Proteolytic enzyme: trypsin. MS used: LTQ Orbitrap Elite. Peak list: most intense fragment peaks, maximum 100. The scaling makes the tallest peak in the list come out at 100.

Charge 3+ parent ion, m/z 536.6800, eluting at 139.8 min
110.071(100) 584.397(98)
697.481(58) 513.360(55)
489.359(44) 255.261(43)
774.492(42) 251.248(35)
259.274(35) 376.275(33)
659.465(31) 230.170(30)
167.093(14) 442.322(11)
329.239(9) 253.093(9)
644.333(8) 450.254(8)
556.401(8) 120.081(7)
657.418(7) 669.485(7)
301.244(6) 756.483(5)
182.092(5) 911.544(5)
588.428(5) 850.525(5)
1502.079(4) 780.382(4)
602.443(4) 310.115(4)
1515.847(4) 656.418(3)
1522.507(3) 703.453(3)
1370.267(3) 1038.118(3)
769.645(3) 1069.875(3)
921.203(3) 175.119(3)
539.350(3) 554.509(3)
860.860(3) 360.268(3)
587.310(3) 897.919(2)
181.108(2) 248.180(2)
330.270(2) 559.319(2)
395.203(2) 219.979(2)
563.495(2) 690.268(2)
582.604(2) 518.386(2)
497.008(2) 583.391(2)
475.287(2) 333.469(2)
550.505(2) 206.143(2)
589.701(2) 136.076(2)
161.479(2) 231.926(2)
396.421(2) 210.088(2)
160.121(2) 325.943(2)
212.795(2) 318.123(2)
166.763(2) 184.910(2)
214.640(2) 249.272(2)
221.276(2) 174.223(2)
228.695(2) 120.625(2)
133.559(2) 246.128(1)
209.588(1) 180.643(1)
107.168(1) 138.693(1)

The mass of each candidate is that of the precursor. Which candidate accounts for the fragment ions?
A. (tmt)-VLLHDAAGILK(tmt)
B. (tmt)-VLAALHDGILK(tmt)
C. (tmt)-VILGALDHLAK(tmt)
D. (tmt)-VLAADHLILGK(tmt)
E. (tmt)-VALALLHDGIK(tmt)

Answer B: (tmt)-VLAALHDGILK(tmt). Matched b and y ions per candidate: 7 for A, 12 for B, 3 for C, 7 for D and 7 for E.

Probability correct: 99%
Peak assignments: 376.275 [y_1] | 489.359 [y_2] | 602.443 [y_3] | 659.465 [y_4] | 774.492 [y_5] | 911.544 [y_6] | 329.239 [b_1] | 442.322 [b_2] | 513.360 [b_3] | 584.397 [b_4] | 697.481 [b_5] | 475.287 [b_7++] | 756.483 [y_5-H2O] | 301.244 [a_1] | 556.401 [a_4] | 669.485 [a_5] | 253.093 [int(HD)] | 310.115 [int(HDG)] | 110.071 [imm H] | 230.170 [whole tag]